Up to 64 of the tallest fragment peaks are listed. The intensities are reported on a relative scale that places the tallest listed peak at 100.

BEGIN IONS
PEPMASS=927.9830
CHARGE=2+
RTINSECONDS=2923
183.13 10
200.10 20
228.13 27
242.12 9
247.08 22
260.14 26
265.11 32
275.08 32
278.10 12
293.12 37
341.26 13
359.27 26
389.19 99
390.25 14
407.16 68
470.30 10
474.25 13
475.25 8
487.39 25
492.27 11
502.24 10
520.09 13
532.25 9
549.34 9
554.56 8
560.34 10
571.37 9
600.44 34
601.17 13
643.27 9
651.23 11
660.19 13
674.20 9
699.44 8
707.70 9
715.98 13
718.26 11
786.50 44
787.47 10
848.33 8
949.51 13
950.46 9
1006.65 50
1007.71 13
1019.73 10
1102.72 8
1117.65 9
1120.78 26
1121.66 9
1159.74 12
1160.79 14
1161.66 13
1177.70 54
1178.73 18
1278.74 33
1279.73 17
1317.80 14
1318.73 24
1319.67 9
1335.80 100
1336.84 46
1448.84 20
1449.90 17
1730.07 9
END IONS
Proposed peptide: EYNLGTGNGYSVLQVIK
Reliability: 0.99
PTMs: none; Molecular formula: C83H131N21O27; Calculated mass: 1853.9523 Da; Precursor mass error: -0.5 ppm; Cleavages seen: 14 of 16; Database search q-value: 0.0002; Protein: UDP-glucose 4-epimerase (Ccel_0367, B8I5T5); Residues: 258-274; Observed mass: 1853.951 Da
Ion assignments:
y2-H2O	242.12
y2	260.14
a2	265.11
b2-H2O	275.08
b2	293.12
y3-H2O	341.26
y3	359.27
b3-H2O	389.19
b3	407.16
y4-NH3	470.30
y4	487.39
a4	492.27
b4-H2O	502.24
a5	549.34
b5-NH3	560.34
y5	600.44
y6	699.44
y14-H2O 2+	715.98
b7-NH3	718.26
y7	786.50
y7 M+1	787.47
y8	949.51
y8 M+1	950.46
y9	1006.65
y9 M+1	1007.71
y10-H2O	1102.72
y10	1120.78
y10 M+1	1121.66
y11-H2O	1159.74
y11	1177.70
y11 M+1	1178.73
y12	1278.74
y12 M+1	1279.73
y13-H2O	1317.80
y13-NH3	1318.73
y13-NH3 M+1	1319.67
y13	1335.80
y13 M+1	1336.84
y14	1448.84
y14 M+1	1449.90

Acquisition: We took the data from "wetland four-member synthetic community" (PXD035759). Sample details: organism: Ruminiclostridium cellulolyticum + Desulfovibrio vulgaris + Methanospirillum hungatei + Methanosaeta concilii; strain: H10 + Hildenborough + JF-1 + GP6; material: cells (quad-culture cell pellet); medium: modified VM medium with 10 g/L cellulose. Cleaved with trypsin. Fragmentation: HCD; instrument: LTQ Orbitrap Elite. Fragment m/z values are accurate only to about 0.5.